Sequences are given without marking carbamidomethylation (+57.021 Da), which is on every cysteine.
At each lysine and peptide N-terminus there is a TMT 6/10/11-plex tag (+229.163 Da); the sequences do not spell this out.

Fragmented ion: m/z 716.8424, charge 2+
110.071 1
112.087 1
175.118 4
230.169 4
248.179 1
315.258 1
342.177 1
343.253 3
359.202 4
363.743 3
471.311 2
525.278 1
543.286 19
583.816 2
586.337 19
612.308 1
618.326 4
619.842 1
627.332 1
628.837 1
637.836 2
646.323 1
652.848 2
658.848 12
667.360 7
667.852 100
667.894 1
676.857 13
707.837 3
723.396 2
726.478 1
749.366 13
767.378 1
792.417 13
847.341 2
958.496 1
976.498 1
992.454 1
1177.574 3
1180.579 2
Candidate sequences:
- LQDHS[+79.9663]PSPSR: confident
PTMs: phosphorylation on S5
Chemical formula: C54[13C]4H95N17[15N]O22P
Theoretical neutral mass: 1431.6710 Da
Precursor neutral mass: 1431.670 Da
Stretches of unproven order: P6-S7, P8-S9
What each peak is: Imm-H (110.07) | Imm-R-NH3 (112.09) | y1+ (175.12) | cleaved tag (230.17) | a1+ (315.26) | y3-NH3+ (342.18) | b1+ (343.25) | y3+ (359.20) | b2+ (471.31) | y5-H2O+ (525.28) | y5+ (543.29) | b3+ (586.34) | y6-H3PO4+ (612.31) | precursor-H3PO4++ (667.85) | precursor-H2O++ (707.84) | b4+ (723.40) | y7-H3PO4+ (749.37) | b5-H3PO4+ (792.42) | y7+ (847.34) | b7-H3PO4+ (976.50) | y9-H3PO4+ (992.45)

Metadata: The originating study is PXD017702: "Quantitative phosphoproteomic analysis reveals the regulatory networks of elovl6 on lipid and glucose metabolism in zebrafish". Sample source (organism): Danio rerio. The study asks how loss of the fatty acid elongase elovl6 rewires lipid and glucose metabolism in zebrafish liver. Livers of wild-type and elovl6 knockout fish (three fish pooled per sample, three samples per genotype) were analysed by transcriptomics, TMT proteomics and TMT phosphoproteomics. These runs are high-pH fractions of one TMT-labelled, phosphopeptide-enriched pool holding both genotypes. Recorded for this sample: material: liver; extract: IMAC phosphopeptide enrichment; tmt mix: wild type and elovl6 knockout livers. Cleavage enzyme: trypsin. Instrument: Q Exactive Plus, HCD.